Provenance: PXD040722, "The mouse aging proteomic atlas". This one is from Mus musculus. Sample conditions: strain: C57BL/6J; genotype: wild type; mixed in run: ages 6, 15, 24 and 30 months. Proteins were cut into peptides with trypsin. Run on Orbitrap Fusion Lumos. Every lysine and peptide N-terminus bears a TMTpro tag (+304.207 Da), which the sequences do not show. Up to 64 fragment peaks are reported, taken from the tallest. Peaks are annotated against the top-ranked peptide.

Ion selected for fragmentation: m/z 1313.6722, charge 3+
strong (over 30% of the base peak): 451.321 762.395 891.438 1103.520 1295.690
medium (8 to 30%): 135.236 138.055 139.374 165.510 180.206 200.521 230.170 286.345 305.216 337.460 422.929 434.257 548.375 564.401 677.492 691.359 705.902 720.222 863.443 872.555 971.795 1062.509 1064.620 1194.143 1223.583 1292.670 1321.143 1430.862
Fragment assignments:
y1 +K 451.321
y2 +L 564.401
y3 +L 677.492
y7 1064.620
b1 +E 434.257
b3 +EQ 691.359
b4 +A 762.395
b5 +E 891.438
b7 +PD 1103.520
b14^2+ 1062.509
y11-CH4SO 1430.862
a5 863.443
whole tag 305.216
Best match: EEQAEPDGTEDADKSAYLM[+15.9949]GLNSADLLK [probable]
Calculated mass: 3937.9924 Da | Error: +0.6 ppm | Backbone bonds with an ion: 10 of 27 | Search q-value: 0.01 | Species: Mus musculus | Residues the ladder does not order: E2-Q3, P6-D7, G8-K14, S15-L21, N22-D25